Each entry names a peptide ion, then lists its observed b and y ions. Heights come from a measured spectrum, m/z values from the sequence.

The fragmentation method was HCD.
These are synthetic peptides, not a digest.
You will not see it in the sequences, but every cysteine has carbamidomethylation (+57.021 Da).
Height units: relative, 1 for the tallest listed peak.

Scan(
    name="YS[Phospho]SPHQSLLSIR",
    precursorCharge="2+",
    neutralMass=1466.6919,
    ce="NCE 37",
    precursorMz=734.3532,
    ions=[(175.119,0.17,"y1+"),(288.203,0.03,"y2+"),(375.235,0.08,"y3+"),(477.280,0.25,"y8++"),(488.319,0.09,"y4+"),(525.806,0.18,"y9++"),(601.403,0.09,"y5+"),(688.435,0.43,"y6+"),(816.494,1.00,"y7+"),(953.553,0.19,"y8+"),(1050.605,0.20,"y9+")]
)

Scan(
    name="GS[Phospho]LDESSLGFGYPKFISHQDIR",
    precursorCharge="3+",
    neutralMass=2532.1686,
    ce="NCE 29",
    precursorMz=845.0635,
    ions=[(175.119,0.09,"y1+"),(288.203,0.81,"y2+"),(403.230,0.04,"y3+"),(508.270,0.05,"y8++"),(531.289,0.08,"y4+"),(620.844,0.62,"y10++"),(668.347,0.08,"y5+"),(702.375,0.12,"y11++"),(730.886,0.32,"y12++"),(755.379,0.27,"y6+"),(804.420,0.22,"y13++"),(832.931,1.00,"y14++"),(868.464,0.16,"y7+"),(889.473,0.46,"y15++"),(932.989,0.60,"y16++"),(976.505,0.80,"y17++"),(1015.532,0.25,"y8+"),(1041.026,0.39,"y18++"),(1098.540,0.65,"y19++"),(1143.627,0.07,"y9+"),(1240.680,0.35,"y10+"),(1460.765,0.05,"y12+")]
)

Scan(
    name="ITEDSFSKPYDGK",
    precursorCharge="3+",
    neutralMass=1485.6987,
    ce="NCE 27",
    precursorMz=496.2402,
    ions=[(147.113,0.05,"y1+"),(204.134,0.20,"y2+"),(215.139,0.12,"b2+"),(319.161,0.04,"y3+"),(514.756,0.11,"y9++"),(572.269,0.12,"y10++"),(579.277,0.18,"y5+"),(636.791,0.40,"y11++"),(687.315,1.00,"y12++"),(707.372,0.04,"y6+"),(794.404,0.07,"y7+"),(941.473,0.04,"y8+"),(1028.505,0.03,"y9+"),(1143.532,0.06,"y10+")]
)

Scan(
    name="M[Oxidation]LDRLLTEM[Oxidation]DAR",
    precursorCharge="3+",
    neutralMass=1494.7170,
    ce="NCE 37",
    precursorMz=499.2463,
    ions=[(175.119,0.12,"y1+"),(246.156,1.00,"y2+"),(261.127,0.01,"b2+"),(266.631,0.06,"b4++"),(323.173,0.02,"b5++"),(361.183,0.11,"y3+"),(508.218,0.08,"y4+"),(532.255,0.12,"b4+"),(560.793,0.02,"y9++"),(618.306,0.04,"y10++"),(637.261,0.07,"y5+"),(645.339,0.11,"b5+"),(674.848,0.02,"y11++"),(738.309,0.07,"y6+"),(758.423,0.04,"b6+")]
)

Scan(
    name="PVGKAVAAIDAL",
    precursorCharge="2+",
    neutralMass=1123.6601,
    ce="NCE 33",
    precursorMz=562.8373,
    ions=[(132.102,0.27,"y1+"),(197.128,0.18,"b2+"),(203.139,0.39,"y2+"),(254.150,0.06,"b3+"),(312.197,0.02,"b7++"),(318.166,0.09,"y3+"),(347.716,0.18,"b8++"),(382.245,0.13,"b4+"),(404.258,0.09,"b9++"),(431.250,0.02,"y4+"),(453.282,0.12,"b5+"),(461.771,1.00,"b10++"),(497.290,0.16,"b11++"),(552.350,0.19,"b6+"),(573.324,0.01,"y6+"),(623.388,0.18,"b7+"),(694.425,0.43,"b8+"),(807.509,0.17,"b9+"),(922.536,0.25,"b10+"),(928.546,0.06,"y10+"),(993.573,0.09,"b11+"),(1027.615,0.02,"y11+")]
)

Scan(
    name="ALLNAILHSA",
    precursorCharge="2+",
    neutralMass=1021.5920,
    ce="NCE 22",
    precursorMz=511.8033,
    ions=[(177.087,0.10,"y2+"),(185.128,0.72,"b2+"),(298.213,0.30,"b3+"),(314.146,0.19,"y3+"),(363.201,0.02,"y7++"),(412.255,0.14,"b4+"),(419.743,0.67,"y8++"),(423.763,0.05,"b8++"),(427.230,0.31,"y4+"),(467.279,0.09,"b9++"),(476.285,0.11,"y9++"),(483.293,0.19,"b5+"),(540.314,0.40,"y5+"),(596.377,0.09,"b6+"),(611.351,0.37,"y6+"),(709.461,0.04,"b7+"),(725.394,1.00,"y7+"),(838.478,0.97,"y8+"),(846.520,0.08,"b8+"),(951.562,0.02,"y9+")]
)

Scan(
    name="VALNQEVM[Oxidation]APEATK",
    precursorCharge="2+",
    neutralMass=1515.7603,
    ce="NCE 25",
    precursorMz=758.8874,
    ions=[(147.113,0.17,"y1+"),(171.113,0.47,"b2+"),(248.160,0.25,"y2+"),(284.197,0.28,"b3+"),(319.198,0.21,"y3+"),(398.240,0.28,"b4+"),(448.240,0.06,"y4+"),(526.298,0.25,"b5+"),(545.293,1.00,"y5+"),(560.271,0.17,"y10++"),(616.330,0.64,"y6+"),(617.293,0.55,"y11++"),(655.341,0.28,"b6+"),(673.835,0.74,"y12++"),(709.353,0.19,"y13++"),(754.409,0.17,"b7+"),(763.365,0.96,"y7+"),(862.434,0.94,"y8+"),(901.445,0.15,"b8+"),(972.482,0.23,"b9+"),(991.477,0.91,"y9+"),(1119.535,0.51,"y10+"),(1198.577,0.06,"b11+"),(1233.578,0.60,"y11+"),(1269.614,0.06,"b12+"),(1346.662,0.11,"y12+"),(1370.662,0.04,"b13+")]
)

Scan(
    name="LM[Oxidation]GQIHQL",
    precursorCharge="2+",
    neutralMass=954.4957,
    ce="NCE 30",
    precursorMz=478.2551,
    ions=[(132.102,0.06,"y1+"),(260.160,0.10,"y2+"),(261.127,0.18,"b2+"),(348.679,0.03,"b6++"),(397.219,0.37,"y3+"),(412.708,0.10,"b7++"),(421.713,0.20,"y7++"),(446.207,0.04,"b4+"),(510.303,0.14,"y4+"),(559.291,0.03,"b5+"),(638.362,0.02,"y5+"),(695.383,1.00,"y6+"),(824.408,0.06,"b7+"),(842.419,0.38,"y7+")]
)

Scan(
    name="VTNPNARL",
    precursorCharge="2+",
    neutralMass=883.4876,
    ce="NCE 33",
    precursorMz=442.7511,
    ions=[(201.123,0.15,"b2+"),(285.672,0.19,"y5++"),(288.203,0.05,"y2+"),(342.693,0.01,"y6++"),(359.240,0.04,"y3+"),(473.283,0.09,"y4+"),(570.336,1.00,"y5+"),(684.379,0.57,"y6+"),(785.426,0.27,"y7+")]
)

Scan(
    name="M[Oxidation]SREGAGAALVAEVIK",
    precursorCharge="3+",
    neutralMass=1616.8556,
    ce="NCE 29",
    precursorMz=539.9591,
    ions=[(147.113,0.09,"y1+"),(260.197,0.09,"y2+"),(324.642,0.02,"b6++"),(329.710,0.06,"y6++"),(353.153,0.12,"b7++"),(359.265,0.06,"y3+"),(386.252,0.07,"y7++"),(388.671,0.41,"b8++"),(421.771,0.01,"y8++"),(424.190,0.37,"b9++"),(480.732,0.10,"b10++"),(488.308,0.11,"y4+"),(530.266,0.08,"b11++"),(559.345,0.72,"y5+"),(565.785,0.03,"b12++"),(577.240,0.02,"b5+"),(630.306,0.02,"b13++"),(648.277,0.08,"b6+"),(658.413,1.00,"y6+"),(692.401,0.02,"y14++"),(705.298,0.26,"b7+"),(735.917,0.03,"y15++"),(771.497,0.46,"y7+"),(776.336,0.43,"b8+"),(842.535,0.21,"y8+"),(847.373,0.73,"b9+"),(913.572,0.02,"y9+"),(960.457,0.17,"b10+"),(970.593,0.02,"y10+")]
)

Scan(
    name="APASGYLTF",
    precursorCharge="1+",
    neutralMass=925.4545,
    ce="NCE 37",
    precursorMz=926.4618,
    ions=[(166.086,0.10,"y1+"),(169.097,1.00,"b2+"),(240.134,0.30,"b3+"),(267.134,0.24,"y2+"),(327.166,0.15,"b4+"),(380.218,0.01,"y3+"),(384.188,0.31,"b5+"),(547.251,0.20,"b6+"),(660.335,0.02,"b7+")]
)

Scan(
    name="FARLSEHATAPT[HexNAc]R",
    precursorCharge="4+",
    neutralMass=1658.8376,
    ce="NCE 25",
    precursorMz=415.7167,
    ions=[(175.119,0.07,"y1+"),(375.214,0.01,"b3+"),(421.219,1.00,"b7++"),(456.738,0.52,"b8++"),(481.251,0.08,"y11+++"),(507.262,0.19,"b9++"),(542.780,0.10,"b10++"),(575.330,0.02,"b5+"),(576.299,0.02,"y3+"),(704.373,0.40,"b6+"),(841.432,0.07,"b7+")]
)